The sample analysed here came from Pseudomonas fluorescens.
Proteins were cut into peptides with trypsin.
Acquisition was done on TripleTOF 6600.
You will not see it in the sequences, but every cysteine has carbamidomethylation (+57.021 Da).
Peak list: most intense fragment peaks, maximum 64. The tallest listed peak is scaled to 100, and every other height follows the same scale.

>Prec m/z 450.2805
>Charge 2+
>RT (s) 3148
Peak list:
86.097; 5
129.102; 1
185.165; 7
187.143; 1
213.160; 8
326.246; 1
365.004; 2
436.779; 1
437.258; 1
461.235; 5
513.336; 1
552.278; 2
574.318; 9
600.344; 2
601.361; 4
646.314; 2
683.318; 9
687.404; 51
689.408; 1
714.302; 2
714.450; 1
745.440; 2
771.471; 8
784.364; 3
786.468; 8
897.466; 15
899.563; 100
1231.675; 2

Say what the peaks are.
461.235 -> y4, 574.318 -> y5, 687.404 -> y6, 786.468 -> y7, 213.160 -> b2, 326.246 -> b3, 129.102 -> y1-H2O, 185.165 -> a2, 86.097 -> immonium L/I

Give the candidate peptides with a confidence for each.
IVLIDQAK
How sure: 99%

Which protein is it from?
Lipopolysaccharide export system protein LptA (lptA, C3K8W4), residues 119 to 126.

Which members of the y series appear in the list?
y4, y5, y6 and y7.

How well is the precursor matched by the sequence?
A theoretical m/z of 450.2817 puts the error at -2.6 ppm.

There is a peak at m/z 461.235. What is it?
Peak m/z 461.235 -> y4: the last 4 residues (DQAK), charge 1+.